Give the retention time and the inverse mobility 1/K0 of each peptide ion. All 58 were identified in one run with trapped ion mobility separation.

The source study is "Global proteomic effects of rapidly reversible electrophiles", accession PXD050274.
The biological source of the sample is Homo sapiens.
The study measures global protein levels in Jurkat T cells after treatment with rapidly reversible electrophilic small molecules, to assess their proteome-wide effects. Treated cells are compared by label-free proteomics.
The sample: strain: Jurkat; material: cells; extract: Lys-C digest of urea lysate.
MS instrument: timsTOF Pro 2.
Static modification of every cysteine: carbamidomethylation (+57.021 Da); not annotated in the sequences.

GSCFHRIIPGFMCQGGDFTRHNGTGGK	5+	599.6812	29.2	0.861
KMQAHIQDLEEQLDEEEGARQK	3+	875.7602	28.7	1.033
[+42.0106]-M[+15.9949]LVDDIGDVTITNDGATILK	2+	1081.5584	43.7	1.233
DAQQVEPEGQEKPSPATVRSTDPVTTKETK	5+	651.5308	21.1	0.907
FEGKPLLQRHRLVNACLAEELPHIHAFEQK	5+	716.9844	32.2	0.995
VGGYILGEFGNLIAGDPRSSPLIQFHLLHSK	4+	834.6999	47.4	1.039
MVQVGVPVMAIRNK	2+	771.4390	32.5	1.069
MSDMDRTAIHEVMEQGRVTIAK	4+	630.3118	31.6	0.871
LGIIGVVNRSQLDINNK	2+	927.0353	34.1	1.165
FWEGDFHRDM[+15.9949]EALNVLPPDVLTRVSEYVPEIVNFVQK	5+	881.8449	54.1	1.049
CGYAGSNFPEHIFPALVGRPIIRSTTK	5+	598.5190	37.0	0.877
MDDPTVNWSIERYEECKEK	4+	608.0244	30.9	0.822
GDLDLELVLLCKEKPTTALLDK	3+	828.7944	41.7	1.020
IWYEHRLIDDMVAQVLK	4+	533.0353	44.0	0.797
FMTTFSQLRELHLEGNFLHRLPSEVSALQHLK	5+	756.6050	42.2	0.982
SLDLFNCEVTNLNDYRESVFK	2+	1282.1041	44.3	1.269
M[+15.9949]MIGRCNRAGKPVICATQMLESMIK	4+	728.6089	37.9	0.948
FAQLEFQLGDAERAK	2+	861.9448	34.2	1.114
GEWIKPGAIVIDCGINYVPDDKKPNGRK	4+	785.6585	33.9	0.980
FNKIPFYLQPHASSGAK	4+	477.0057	29.8	0.838
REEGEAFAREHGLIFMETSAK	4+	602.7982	30.7	0.845
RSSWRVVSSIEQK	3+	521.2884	23.6	0.807
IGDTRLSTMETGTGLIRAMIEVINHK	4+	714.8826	48.7	0.922
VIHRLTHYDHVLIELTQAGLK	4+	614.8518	33.5	0.875
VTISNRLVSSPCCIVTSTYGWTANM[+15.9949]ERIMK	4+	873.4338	38.3	1.048
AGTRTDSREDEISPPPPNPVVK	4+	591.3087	24.0	0.891
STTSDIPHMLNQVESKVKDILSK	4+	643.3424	46.7	0.850
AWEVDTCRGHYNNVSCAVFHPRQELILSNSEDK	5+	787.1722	31.8	0.971
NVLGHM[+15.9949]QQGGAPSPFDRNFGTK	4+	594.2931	27.1	0.884
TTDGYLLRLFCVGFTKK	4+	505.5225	42.5	0.761
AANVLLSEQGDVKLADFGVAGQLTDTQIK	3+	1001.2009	41.7	1.211
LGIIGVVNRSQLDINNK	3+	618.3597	34.1	0.852
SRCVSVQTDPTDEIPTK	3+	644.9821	24.6	0.826
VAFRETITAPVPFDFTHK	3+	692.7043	37.1	0.908
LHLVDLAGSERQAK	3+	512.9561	26.0	0.824
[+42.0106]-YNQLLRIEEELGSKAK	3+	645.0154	43.4	0.880
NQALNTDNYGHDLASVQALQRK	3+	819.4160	29.4	1.033
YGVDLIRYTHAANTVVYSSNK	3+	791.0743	32.9	0.939
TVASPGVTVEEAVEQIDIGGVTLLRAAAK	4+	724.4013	54.7	0.976
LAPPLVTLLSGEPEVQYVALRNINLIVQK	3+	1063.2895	55.9	1.233
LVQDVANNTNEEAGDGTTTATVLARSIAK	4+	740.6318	33.8	0.963
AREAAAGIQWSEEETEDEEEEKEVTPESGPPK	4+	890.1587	28.6	0.992
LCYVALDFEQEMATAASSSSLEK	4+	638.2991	46.5	0.896
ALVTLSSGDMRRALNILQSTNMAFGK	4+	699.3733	45.4	0.884
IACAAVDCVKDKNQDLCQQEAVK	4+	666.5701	23.8	0.900
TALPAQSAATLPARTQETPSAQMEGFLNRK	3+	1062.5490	33.4	1.105
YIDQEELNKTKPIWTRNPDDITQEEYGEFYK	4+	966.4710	34.9	0.966
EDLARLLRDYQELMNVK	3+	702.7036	45.6	0.886
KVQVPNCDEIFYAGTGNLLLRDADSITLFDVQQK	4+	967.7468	47.4	1.112
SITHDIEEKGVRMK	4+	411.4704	21.7	0.718
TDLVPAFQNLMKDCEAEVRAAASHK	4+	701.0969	41.3	0.967
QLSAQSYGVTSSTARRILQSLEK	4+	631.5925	38.5	0.877
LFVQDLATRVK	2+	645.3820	32.3	0.982
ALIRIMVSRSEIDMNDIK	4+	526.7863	34.9	0.846
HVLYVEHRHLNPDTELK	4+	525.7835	21.4	0.848
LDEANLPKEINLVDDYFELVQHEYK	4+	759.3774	49.1	0.965
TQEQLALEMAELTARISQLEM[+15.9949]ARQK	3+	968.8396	45.8	1.161
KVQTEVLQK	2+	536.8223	17.0	0.831